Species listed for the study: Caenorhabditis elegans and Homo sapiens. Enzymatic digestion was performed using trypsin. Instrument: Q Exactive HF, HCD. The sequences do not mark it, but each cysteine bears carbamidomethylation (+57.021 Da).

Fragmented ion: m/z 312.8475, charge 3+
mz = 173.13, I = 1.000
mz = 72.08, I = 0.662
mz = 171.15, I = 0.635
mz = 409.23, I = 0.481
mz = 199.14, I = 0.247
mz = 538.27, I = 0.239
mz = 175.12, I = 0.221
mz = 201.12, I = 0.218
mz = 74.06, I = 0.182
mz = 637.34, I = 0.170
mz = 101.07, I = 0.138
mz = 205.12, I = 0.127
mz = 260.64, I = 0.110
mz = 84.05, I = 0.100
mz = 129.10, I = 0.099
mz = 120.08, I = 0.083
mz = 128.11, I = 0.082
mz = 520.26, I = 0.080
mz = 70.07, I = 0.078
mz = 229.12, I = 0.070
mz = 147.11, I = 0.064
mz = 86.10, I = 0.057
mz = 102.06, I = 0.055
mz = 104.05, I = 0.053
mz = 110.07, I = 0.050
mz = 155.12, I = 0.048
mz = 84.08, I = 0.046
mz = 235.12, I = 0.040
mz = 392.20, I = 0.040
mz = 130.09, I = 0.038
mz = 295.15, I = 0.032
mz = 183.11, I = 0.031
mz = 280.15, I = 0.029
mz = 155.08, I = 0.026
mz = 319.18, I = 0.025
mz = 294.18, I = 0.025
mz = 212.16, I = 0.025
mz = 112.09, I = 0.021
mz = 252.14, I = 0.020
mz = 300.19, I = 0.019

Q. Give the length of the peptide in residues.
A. 8 residues long.

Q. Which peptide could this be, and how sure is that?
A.
1. TVVVEPHR	99%

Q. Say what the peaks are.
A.
y1	175.12
y3	409.23
y3++	205.12
y4	538.27
y5	637.34
y5++	319.18
b2	201.12
b3	300.19
y2-NH3	295.15
y3-NH3	392.20
y4-H2O	520.26
y4-H2O++	260.64
b2-H2O	183.11
a1	74.06
a2	173.13
int VV-CO	171.15
int VV	199.14
int VE	229.12
int PH	235.12
P immonium	70.07
V immonium	72.08
E-H2O immonium	84.05
E immonium	102.06
H immonium	110.07
R-NH3 immonium	112.09

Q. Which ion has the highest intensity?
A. The peak at m/z 173.13 belongs to a2, i.e. the first 2 residues (TV), charge 1+, minus CO.